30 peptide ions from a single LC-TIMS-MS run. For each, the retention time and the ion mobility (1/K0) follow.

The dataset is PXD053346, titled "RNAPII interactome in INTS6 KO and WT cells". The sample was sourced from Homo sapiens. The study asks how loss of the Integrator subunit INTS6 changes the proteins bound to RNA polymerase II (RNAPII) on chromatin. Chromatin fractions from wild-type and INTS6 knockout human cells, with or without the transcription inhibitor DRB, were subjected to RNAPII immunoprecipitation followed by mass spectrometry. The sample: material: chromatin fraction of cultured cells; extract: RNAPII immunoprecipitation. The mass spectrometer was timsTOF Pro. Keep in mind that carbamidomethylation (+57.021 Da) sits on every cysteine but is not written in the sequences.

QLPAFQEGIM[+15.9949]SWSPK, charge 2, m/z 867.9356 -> 1/K0 1.075, RT 31.9 min
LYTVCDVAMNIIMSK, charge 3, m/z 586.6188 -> 1/K0 0.835, RT 42.6 min
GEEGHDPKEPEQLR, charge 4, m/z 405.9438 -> 1/K0 0.721, RT 8.4 min
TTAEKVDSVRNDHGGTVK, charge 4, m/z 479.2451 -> 1/K0 0.767, RT 7.1 min
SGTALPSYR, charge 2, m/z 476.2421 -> 1/K0 0.817, RT 14.7 min
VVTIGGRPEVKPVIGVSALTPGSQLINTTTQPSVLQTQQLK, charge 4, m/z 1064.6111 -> 1/K0 1.000, RT 33.9 min
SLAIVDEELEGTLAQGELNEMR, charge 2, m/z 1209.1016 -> 1/K0 1.257, RT 41.2 min
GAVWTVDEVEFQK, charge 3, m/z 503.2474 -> 1/K0 0.760, RT 30.1 min
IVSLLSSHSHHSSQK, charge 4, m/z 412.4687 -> 1/K0 0.701, RT 9.4 min
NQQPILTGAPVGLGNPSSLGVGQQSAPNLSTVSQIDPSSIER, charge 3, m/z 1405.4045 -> 1/K0 1.176, RT 38.9 min
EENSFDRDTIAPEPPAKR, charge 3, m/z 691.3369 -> 1/K0 0.897, RT 15.0 min
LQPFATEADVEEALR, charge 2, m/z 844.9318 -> 1/K0 1.061, RT 33.0 min
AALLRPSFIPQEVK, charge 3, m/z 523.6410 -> 1/K0 0.819, RT 27.3 min
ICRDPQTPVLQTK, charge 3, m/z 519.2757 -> 1/K0 0.788, RT 13.6 min
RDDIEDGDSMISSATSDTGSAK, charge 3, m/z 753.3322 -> 1/K0 0.876, RT 19.4 min
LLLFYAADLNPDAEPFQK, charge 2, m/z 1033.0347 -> 1/K0 1.192, RT 42.1 min
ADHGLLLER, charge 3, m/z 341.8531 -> 1/K0 0.688, RT 16.3 min
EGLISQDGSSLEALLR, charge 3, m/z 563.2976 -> 1/K0 0.835, RT 38.1 min
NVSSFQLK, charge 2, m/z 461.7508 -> 1/K0 0.786, RT 18.0 min
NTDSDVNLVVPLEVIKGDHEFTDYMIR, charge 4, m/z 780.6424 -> 1/K0 0.976, RT 40.9 min
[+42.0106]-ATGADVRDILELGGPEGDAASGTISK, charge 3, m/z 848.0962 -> 1/K0 1.067, RT 37.2 min
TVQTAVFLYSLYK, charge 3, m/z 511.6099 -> 1/K0 0.817, RT 37.8 min
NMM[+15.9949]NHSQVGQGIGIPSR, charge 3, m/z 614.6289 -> 1/K0 0.816, RT 16.6 min
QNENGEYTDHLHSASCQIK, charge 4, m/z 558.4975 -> 1/K0 0.797, RT 12.8 min
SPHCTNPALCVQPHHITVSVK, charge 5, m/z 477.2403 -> 1/K0 0.806, RT 16.6 min
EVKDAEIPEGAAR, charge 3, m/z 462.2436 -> 1/K0 0.789, RT 12.0 min
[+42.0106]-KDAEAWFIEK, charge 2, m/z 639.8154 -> 1/K0 0.916, RT 20.7 min
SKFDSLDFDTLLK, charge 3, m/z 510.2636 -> 1/K0 0.775, RT 33.7 min
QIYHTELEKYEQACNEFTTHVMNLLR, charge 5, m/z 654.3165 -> 1/K0 0.938, RT 39.9 min
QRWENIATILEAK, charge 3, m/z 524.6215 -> 1/K0 0.792, RT 31.2 min